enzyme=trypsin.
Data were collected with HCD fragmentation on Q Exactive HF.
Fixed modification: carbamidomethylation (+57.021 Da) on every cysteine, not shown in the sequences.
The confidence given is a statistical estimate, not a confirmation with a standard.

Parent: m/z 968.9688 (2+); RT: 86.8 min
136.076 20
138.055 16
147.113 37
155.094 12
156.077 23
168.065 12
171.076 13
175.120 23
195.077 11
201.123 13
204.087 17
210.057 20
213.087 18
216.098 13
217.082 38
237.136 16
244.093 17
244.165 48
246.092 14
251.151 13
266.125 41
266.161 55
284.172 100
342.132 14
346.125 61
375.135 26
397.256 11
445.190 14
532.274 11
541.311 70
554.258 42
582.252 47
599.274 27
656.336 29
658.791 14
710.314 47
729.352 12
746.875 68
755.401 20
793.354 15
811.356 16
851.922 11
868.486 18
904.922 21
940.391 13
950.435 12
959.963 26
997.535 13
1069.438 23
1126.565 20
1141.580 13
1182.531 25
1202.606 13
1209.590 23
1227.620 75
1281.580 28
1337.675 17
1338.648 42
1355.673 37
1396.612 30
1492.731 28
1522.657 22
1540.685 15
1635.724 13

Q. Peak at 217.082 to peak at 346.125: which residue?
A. They sit 129.043 apart, and that matches glutamate (E) (residue mass 129.043).

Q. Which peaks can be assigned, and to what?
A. [(147.113, "y1 +K"), (284.172, "y2 +H"), (397.256, "y3 +I"), (541.311, "y5 +GS"), (656.336, "y6 +D"), (755.401, "y7 +V"), (868.486, "y8 +L"), (997.535, "y9 +E"), (1126.565, "y10 +E"), (1227.620, "y11 +T"), (1355.673, "y12 +Q"), (1492.731, "y13 +H"), (746.875, "y13++"), (217.082, "b2 +TD"), (346.125, "b3 +E"), (445.190, "b4 +V"), (582.252, "b5 +H"), (710.314, "b6 +Q"), (811.356, "b7 +T"), (940.391, "b8 +E"), (1069.438, "b9 +E"), (1182.531, "b10 +L"), (1281.580, "b11 +V"), (1396.612, "b12 +D"), (1540.685, "b14 +GS"), (266.161, "y2-H2O"), (1209.590, "y11-H2O"), (1337.675, "y12-H2O"), (1338.648, "y12-NH3"), (851.922, "y15-H2O++"), (793.354, "b7-H2O"), (1522.657, "b14-H2O"), (1635.724, "b15-H2O"), (554.258, "a5"), (959.963, "precursor-H2O++"), (201.123, "int. SI"), (237.136, "int. VH"), (251.151, "int. IH"), (266.125, "int. HQ")]

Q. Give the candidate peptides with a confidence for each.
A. TDEVHQTEELVDGSIHK
Match confidence: firm

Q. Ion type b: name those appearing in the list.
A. b2, b3, b4, b5, b6, b7, b8, b9, b10, b11, b12 and b14.